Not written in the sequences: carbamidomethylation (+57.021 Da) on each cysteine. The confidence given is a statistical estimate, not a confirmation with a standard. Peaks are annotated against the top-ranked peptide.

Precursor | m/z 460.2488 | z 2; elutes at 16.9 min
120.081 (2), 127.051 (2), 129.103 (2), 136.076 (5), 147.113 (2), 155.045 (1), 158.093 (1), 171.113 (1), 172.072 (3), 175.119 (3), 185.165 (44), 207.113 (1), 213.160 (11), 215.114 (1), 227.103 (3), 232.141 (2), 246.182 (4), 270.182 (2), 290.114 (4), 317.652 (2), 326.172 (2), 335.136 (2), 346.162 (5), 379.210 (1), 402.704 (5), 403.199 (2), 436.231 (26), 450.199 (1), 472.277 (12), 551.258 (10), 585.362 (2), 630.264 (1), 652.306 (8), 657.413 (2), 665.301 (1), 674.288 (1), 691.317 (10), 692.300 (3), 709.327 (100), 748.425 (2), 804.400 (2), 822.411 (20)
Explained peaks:
472.277 → y(4)
136.076 → immonium Y
246.182 → y(2)
172.072 → b(2)
585.362 → y(5)
748.425 → y(6)
129.103 → y(1)-H2O
147.113 → y(1)
335.136 → b(3)
155.045 → b(2)-NH3
Candidate: GNYLPEVK [probable, 90%]
Mods: none
Molecular formula: C42H66N10O13
Explained intensity: 11%
Backbone bonds with an ion: 5 of 7
From protein: Maltose operon periplasmic protein, putative (VC_A1027, Q9KKS3)
Taxon: Vibrio cholerae
Apparently also in the isolation window: VLGTDGFGR/2 at m/z 461.24, with y(1) 175.119, b(2) 213.160, y(2) 232.141, b(3) 270.182, y(3) 379.210, y(4) 436.231, y(5) 551.258, y(6) 652.306, y(7) 709.327, y(8) 822.411

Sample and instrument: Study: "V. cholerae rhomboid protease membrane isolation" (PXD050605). Species of origin: Vibrio cholerae O1 biovar El Tor str. N16961. The sample: strain: N16961; material: membrane fraction; fraction: gel band 10. Enzyme used for proteolysis: trypsin. Acquisition instrument: Orbitrap Fusion Lumos.